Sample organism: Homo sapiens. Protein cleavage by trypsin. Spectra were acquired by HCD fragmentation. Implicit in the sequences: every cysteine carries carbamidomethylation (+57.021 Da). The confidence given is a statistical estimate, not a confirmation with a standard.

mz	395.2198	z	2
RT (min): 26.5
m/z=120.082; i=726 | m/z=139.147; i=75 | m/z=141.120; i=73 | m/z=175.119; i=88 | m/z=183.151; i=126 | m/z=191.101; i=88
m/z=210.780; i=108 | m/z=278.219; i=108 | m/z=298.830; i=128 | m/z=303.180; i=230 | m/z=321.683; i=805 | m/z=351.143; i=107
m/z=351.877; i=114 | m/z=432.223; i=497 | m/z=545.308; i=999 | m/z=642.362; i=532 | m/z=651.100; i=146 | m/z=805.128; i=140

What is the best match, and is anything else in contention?
FPLEQR
Confidence: 0.99
Next best: none found

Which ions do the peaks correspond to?
175.119 [y1+] | 303.180 [y2+] | 432.223 [y3+] | 545.308 [y4+] | 642.362 [y5+] | 321.683 [y5++] | 120.082 [imm F]

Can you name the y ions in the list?
y1, y2, y3, y4 and y5.

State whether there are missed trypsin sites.
There are none.

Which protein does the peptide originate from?
Mitochondrial disaggregase (CLPB, Q9H078), residues 337 to 342.

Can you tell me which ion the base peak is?
m/z 545.308 is assigned as y4+, that is, the last 4 residues (LEQR), charge 1+.